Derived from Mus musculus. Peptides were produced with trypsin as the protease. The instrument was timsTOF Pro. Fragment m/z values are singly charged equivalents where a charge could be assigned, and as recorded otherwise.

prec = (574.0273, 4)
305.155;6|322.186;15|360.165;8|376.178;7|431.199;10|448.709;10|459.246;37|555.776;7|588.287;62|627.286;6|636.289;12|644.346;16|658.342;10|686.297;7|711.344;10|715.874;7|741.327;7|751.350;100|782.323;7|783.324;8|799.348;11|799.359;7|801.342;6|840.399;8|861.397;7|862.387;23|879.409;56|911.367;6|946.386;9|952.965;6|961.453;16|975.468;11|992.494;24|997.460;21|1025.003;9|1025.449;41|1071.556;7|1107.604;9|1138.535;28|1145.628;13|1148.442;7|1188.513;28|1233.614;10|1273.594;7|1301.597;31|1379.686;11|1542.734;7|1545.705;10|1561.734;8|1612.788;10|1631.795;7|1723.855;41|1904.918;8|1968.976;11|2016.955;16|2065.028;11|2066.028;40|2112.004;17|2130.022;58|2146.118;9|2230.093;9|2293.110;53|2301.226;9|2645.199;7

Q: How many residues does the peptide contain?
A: Peptide length = 17 residues.

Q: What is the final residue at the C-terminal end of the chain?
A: It is arginine (R).

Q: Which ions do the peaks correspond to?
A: y2+ (322.19) | y3+ (459.25) | y4+ (588.29) | y5+ (751.35) | y5++ (376.18) | y6+ (879.41) | y7+ (992.49) | y12+ (1631.80) | y14+ (1904.92) | y14++ (952.97) | y16+ (2130.02) | b6+ (799.36) | b7+ (946.39) | b9+ (1188.51) | b10+ (1301.60) | b12+ (1542.73) | y6-H2O+ (861.40) | y6-NH3+ (862.39) | y6-H2O++ (431.20) | y7-NH3+ (975.47) | y15-CH4SO+ (1968.98) | y16-CH4SO+ (2066.03) | y16-H2O+ (2112.00) | b6-NH3+ (782.32) | int(PQC[+57.0215]LH) (636.29) | int(PQC[+57.0215]LHM[+15.9949]) (783.32)

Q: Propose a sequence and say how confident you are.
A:
#1 YPQC[+57.0215]LHM[+15.9949]LELLQYEHFR, secure

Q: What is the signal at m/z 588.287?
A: The signal at m/z 588.287 corresponds to y4+, namely the last 4 residues (EHFR), charge 1+.

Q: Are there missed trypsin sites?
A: None present.

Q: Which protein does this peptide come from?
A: Mediator of RNA polymerase II transcription subunit 31 (Med31, Q9CXU1), residues 69 to 85.

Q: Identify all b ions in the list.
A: b6, b7, b9, b10 and b12.